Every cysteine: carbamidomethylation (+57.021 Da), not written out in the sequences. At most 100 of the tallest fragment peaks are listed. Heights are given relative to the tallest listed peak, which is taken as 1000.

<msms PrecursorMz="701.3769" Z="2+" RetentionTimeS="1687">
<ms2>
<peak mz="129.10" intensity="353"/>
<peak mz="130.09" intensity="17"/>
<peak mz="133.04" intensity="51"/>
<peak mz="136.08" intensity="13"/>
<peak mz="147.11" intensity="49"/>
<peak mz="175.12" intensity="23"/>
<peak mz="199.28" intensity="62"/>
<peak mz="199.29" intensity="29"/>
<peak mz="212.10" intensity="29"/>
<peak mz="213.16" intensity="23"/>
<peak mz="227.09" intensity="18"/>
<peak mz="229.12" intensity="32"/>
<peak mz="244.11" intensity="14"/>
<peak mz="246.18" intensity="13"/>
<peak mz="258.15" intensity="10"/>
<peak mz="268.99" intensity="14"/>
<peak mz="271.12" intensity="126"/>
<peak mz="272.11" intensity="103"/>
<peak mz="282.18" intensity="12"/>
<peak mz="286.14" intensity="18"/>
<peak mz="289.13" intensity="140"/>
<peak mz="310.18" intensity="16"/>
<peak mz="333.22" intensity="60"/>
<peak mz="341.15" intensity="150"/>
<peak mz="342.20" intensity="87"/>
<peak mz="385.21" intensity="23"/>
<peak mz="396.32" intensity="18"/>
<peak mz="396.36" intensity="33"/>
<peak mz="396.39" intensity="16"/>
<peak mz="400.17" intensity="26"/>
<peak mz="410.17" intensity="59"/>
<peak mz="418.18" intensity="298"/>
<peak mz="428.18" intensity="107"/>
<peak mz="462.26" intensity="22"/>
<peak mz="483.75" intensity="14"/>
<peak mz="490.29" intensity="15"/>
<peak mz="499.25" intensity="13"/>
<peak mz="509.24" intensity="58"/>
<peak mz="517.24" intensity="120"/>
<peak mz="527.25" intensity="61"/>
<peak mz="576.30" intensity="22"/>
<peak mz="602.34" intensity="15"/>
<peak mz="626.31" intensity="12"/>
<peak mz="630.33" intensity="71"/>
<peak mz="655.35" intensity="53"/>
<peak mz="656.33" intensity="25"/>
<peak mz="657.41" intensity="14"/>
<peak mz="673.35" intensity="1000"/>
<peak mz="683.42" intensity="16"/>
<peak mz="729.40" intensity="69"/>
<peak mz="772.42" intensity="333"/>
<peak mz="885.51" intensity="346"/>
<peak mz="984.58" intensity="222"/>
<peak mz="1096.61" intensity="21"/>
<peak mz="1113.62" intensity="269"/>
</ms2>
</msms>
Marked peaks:
147.11	y1 +K
246.18	y2 +V
333.22	y3 +S
462.26	y4 +E
576.30	y5 +N
673.35	y6 +P
772.42	y7 +V
885.51	y8 +I
984.58	y9 +V
1113.62	y10 +E
289.13	b2 +CK
418.18	b3 +E
517.24	b4 +V
630.33	b5 +I
729.40	b6 +V
129.10	y1-H2O
130.09	y1-NH3
655.35	y6-H2O
271.12	b2-H2O
272.11	b2-NH3
400.17	b3-H2O
133.04	a1
602.34	a5
212.10	int(PN)
213.16	int(VI)
229.12	int(EV)
258.15	int(KE)
341.15	int(PNE)
342.20	int(EVI)
428.18	int(PNES)
527.25	int(PNESV)
Peptide: CKEVIVPNESVK (high, 99%)
Elemental formula: C60H104N16O20S | Error: +4.2 ppm | Share of listed intensity explained: 89% | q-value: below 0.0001 | Neutral mass: 1400.739 Da

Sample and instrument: Experimental condition: organism: Treponema phagedenis; material: cell pellet. Digested with trypsin. Spectra were acquired on Q Exactive.